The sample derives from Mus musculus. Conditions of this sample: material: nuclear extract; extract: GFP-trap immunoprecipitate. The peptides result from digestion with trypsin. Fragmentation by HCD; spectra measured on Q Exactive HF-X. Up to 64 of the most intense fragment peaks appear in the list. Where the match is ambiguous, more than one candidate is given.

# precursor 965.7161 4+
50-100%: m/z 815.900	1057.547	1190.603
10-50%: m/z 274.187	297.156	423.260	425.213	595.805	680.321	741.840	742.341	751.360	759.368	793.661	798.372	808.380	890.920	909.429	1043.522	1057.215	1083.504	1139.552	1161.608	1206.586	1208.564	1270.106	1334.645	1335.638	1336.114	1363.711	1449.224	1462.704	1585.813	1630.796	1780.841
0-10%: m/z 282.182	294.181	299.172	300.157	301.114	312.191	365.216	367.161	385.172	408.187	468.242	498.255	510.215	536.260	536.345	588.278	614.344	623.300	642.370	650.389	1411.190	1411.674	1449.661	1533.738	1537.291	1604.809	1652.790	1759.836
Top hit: LNTHNRNEPEYNIGQPGTEIFNMPAITGAGLMTCR
Est. probability: 90%
Also possible: none
Mods: none | Theoretical neutral mass: 3858.8240 Da | Error: +2.9 ppm | Share of listed intensity explained: 37% | Backbone bonds with an ion: 12 of 34 | From protein: Nuclear receptor corepressor 2 (Ncor2, Q9WU42)
Fragment ions:
* 1190.603 = y12
* 909.429 = y9
* 890.920 = b15++
* 808.380 = y8
* 1335.638 = b23++
* 1780.841 = b15
* 680.321 = y6
* 1270.106 = b22++
* 742.341 = b12++ M+1
* 741.840 = b12++
* 595.805 = y12++
* 1139.552 = b20++
* 751.360 = y7
* 385.172 = internal PGTE
* 510.215 = y4
* 282.182 = internal PAI
* 498.255 = internal PGTEI
* 623.300 = y5
* 1652.790 = b14
* 299.172 = internal IGQ